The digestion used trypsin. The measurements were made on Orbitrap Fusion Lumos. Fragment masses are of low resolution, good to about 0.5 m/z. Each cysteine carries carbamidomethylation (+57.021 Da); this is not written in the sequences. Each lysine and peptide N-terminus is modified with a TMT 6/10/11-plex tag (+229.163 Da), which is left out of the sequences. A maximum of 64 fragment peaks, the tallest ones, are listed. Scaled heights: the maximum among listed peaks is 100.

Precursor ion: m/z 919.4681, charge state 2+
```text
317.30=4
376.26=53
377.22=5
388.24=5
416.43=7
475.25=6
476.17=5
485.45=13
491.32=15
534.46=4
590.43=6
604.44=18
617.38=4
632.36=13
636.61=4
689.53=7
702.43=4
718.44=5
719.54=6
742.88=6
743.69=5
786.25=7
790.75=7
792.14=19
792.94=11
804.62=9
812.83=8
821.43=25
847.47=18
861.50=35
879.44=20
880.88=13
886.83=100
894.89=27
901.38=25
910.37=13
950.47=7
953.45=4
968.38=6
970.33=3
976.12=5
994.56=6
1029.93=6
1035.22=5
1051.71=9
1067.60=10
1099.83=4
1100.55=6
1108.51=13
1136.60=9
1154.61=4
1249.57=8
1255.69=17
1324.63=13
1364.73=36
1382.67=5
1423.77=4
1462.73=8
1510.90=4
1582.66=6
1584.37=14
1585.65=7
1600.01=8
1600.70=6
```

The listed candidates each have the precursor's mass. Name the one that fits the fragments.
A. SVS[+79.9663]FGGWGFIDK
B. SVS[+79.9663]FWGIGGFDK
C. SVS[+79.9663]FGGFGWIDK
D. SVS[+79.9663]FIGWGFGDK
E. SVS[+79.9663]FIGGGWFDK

Which one? C, SVS[+79.9663]FGGFGWIDK. Ion matches (b and y): 10 for A, 7 for B, 12 for C, 7 for D and 7 for E.

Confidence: 95%
Ion assignments:
376.26	y1
491.32	y2
604.44	y3
847.47	y5
994.56	y6
1051.71	y7
1108.51	y8
1255.69	y9
317.30	b1
416.43	b2
1462.73	b11
1324.63	y10-98
1423.77	y11-98
485.45	b3-98
632.36	b4-98
689.53	b5-98
950.47	b8-98
1136.60	b9-98
1249.57	b10-98
1364.73	b11-98
388.24	a2
702.43	a4
910.37	parent-18^2
377.22	y1 isotope